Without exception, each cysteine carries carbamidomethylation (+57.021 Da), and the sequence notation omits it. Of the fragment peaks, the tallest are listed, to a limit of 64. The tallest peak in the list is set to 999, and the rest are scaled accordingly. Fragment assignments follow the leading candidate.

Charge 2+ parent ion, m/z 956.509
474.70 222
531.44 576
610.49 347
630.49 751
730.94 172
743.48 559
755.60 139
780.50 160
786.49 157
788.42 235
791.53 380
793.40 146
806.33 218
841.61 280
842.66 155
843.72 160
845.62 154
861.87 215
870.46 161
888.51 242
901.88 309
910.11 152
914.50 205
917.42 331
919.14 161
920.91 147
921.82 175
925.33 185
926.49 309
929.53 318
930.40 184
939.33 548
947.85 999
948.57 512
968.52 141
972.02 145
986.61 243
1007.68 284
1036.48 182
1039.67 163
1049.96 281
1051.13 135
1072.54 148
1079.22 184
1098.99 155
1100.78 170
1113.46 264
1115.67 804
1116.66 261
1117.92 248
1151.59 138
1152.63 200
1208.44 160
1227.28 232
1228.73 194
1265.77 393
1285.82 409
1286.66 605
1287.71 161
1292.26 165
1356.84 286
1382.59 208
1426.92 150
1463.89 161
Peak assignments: {"531.44": "y4", "630.49": "y5 +V", "743.48": "y6 +I", "929.53": "y8 +SV", "986.61": "y9 +G", "1115.67": "y10 +E", "1228.73": "y11 +L", "1285.82": "y12 +G", "1356.84": "y13 +A", "926.49": "b9", "780.50": "b8-17", "1151.59": "b12-18", "1152.63": "b12-17", "947.85": "p-18^2", "930.40": "y8 13C", "1116.66": "y10 13C"}
Peptide: QIAENAGLEGSVIVNELR (99%)
Mods: none | Molecular formula: C81H138N24O29 | Calculated monoisotopic mass: 1911.0062 Da | Explained intensity: 37% | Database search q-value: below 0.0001 | Neutral mass: 1911.003 Da | Stretches of unproven order: Q1-N5, S11-V12, N15-R18

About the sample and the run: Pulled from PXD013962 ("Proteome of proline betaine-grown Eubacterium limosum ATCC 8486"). The sample is from Eubacterium limosum. Sample details: strain: ATCC 8486; material: cells; medium: defined medium with 50 mM proline betaine; treatment: growth substrate proline betaine. The digestion used trypsin. The instrument used was Orbitrap Fusion. Fragments were measured at unit resolution, so match them within 0.5 m/z.